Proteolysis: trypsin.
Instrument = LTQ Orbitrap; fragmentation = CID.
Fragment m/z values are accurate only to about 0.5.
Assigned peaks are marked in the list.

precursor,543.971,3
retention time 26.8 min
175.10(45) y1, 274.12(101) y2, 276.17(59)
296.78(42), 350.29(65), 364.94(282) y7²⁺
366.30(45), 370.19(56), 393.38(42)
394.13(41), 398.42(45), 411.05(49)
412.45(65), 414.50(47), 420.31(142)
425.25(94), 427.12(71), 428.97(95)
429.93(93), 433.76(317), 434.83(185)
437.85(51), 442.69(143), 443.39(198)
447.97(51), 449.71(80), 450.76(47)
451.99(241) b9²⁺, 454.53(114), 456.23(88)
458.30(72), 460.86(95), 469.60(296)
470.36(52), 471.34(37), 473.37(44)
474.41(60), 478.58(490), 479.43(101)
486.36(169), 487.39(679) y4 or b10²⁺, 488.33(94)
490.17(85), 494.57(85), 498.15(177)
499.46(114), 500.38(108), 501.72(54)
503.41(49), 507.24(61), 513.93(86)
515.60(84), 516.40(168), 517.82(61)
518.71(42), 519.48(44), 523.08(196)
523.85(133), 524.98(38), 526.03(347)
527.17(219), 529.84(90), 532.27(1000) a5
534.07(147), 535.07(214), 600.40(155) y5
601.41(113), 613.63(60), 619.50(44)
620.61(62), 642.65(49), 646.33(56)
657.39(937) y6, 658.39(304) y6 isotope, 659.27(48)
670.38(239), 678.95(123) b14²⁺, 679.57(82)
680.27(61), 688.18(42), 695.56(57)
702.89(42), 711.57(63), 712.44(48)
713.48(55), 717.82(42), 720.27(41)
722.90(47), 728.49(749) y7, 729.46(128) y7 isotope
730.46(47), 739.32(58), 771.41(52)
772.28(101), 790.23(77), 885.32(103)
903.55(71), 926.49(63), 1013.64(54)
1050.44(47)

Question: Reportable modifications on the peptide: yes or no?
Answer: Negative.

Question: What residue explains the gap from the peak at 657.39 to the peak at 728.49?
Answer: Between the peaks lies a gap of 71.10, matching alanine (A), for which the residue mass is 71.04.

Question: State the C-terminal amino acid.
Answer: Arginine, i.e. R.

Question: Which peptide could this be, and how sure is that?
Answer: QSTKDAGTIAGLNVVR
Est. probability: 0.99

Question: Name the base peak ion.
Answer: Ion a5 is the peak at m/z 532.27: the first 5 residues (QSTKD), charge 1+, minus CO.

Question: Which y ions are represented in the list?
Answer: y1, y2, y5, y6 and y7.

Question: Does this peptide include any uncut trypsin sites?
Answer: Count: 1. Location: after K4.

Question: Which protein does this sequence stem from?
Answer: Glucose-regulated protein 78, putative (Tb11.02.5450, Q384Q5), residues 185 to 200.